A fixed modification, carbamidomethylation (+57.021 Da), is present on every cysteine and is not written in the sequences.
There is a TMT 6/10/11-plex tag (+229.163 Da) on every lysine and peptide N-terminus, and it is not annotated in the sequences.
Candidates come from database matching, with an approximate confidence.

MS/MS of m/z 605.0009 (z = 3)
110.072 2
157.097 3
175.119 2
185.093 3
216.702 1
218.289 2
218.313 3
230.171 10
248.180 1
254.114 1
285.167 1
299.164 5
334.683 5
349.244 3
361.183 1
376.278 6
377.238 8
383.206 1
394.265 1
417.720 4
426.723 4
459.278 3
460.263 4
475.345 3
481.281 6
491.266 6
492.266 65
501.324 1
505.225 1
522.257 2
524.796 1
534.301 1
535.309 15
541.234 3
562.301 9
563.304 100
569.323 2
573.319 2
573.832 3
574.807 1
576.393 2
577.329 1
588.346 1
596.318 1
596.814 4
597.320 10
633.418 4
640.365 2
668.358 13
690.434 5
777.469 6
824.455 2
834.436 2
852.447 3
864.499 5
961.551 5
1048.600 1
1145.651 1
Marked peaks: 376.278 y1 | 475.345 y2 | 576.393 y3 | 633.418 y4 | 690.434 y5 | 777.469 y6 | 864.499 y7 | 961.551 y8 | 481.281 y8(2+) | 1048.600 y9 | 524.796 y9(2+) | 1145.651 y10 | 573.319 y10(2+) | 460.263 b2 | 597.320 b3 | 299.164 b3(2+) | 668.358 b4 | 334.683 b4(2+) | 383.206 b5(2+) | 852.447 b6 | 426.723 b6(2+) | 834.436 b6-18 | 417.720 b6-18(2+) | 569.323 a3 | 640.365 a4 | 110.072 immonium H | 230.171 tag ion
Assignment: TEHAPSPSSGGTVK [99%]
PTMs: only the fixed ones | Precursor mass error: +1.4 ppm | Bonds covered: 12 of 13 | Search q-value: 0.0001 | From protein: Cyclin-dependent kinase 13 (Cdk13, A0A8I6AEX0) | Residues: 521-534 | Protein's organism: Rattus norvegicus | Order taken from the database: T1-E2

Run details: This sample is of Rattus norvegicus origin. Conditions of this sample: material: adenohypophysis; multiplexed conditions: negative control and GnRH (gonadorelin) treated. The protease here was trypsin. For these measurements the instrument was Q Exactive HF and fragmentation was done by HCD.